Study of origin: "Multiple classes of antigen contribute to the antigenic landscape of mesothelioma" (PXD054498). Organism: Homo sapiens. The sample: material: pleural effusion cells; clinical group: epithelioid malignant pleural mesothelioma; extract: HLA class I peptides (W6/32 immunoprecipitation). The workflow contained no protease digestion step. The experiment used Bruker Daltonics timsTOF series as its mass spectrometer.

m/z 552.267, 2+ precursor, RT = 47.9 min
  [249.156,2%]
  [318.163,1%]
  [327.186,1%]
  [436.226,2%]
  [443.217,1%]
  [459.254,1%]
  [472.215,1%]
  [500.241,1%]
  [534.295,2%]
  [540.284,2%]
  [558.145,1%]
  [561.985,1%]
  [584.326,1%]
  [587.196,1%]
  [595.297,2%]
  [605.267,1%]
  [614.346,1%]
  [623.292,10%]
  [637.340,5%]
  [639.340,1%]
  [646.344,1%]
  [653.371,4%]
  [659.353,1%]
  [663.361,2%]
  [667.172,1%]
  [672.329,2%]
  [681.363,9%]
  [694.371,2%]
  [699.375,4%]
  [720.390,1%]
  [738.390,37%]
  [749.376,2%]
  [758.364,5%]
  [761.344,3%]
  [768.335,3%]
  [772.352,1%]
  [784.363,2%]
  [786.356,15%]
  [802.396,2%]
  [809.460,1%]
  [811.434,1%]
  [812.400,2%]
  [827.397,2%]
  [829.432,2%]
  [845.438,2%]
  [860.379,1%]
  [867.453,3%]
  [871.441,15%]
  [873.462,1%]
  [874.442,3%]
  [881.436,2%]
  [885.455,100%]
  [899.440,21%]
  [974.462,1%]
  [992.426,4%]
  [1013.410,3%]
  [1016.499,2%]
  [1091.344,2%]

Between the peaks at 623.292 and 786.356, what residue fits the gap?
The spacing of 163.064 matches tyrosine (Y), whose residue mass is 163.063.

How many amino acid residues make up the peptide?
Residue count: 8.

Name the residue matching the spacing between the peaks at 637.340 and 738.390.
gap=101.050; residue=threonine (T); residue mass=101.048

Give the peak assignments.
637.340: y4, 738.390: y5 +T, 885.455: y6 +F, 1016.499: y7 +M, 623.292: b5, 786.356: b6 +Y, 899.440: b7 +L, 867.453: y6-H2O, 500.241: y7-NH3 2+, 768.335: b6-H2O, 881.436: b7-H2O, 595.297: a5, 758.364: a6, 871.441: a7, 534.295: int TRYL

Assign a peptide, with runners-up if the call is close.
SMFTRYLW, very high

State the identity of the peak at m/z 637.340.
The ion y4 gives the peak at m/z 637.340; it corresponds to the last 4 residues (RYLW), charge 1+.

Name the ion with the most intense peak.
m/z 885.455 is y6: the last 6 residues (FTRYLW), charge 1+.